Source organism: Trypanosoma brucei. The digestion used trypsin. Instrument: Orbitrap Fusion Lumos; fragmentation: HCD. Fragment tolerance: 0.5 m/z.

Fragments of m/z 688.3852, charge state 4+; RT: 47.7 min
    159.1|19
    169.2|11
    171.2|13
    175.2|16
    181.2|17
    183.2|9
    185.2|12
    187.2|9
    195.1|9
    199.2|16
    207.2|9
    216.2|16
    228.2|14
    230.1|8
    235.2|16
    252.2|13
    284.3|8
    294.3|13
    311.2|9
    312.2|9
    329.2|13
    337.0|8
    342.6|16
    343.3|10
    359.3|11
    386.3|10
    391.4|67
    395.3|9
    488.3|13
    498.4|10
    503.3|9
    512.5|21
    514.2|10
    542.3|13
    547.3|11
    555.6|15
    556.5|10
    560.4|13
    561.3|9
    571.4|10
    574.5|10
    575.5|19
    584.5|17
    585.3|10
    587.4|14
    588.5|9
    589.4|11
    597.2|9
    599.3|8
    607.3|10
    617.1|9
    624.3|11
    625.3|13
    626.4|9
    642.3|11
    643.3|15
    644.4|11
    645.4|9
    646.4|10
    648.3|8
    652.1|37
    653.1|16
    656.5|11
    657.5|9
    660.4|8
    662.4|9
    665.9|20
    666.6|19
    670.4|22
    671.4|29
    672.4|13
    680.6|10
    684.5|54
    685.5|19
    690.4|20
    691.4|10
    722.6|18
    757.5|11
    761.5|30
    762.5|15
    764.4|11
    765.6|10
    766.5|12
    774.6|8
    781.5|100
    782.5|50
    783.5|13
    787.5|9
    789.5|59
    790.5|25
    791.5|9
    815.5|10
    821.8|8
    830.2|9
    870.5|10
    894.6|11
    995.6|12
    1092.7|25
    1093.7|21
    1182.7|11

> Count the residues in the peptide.
25 residues.

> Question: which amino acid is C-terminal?
Arginine [R].

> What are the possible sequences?
- RPYATTVPHSGYLSKPTLPPVEALR [almost certain]

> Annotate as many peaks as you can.
ion	m/z
y1	175.2
y3	359.3
y5	587.4
y6	684.5
y7	781.5
y7++	391.4
y8	894.6
y9	995.6
y10	1092.7
b5	589.4
b6	690.4
b7	789.5
b7++	395.3
b9++	512.5
b11++	584.5
b12++	665.9
b13++	722.6
b15++	830.2
a7	761.5
y4 or b4	488.3
y6 13C	685.5
b6 13C	691.4
y7 13C	782.5
b7 13C	790.5
y10 13C	1093.7

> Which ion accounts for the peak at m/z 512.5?
You are looking at b9++ at m/z 512.5, which corresponds to the first 9 residues (RPYATTVPH), charge 2+.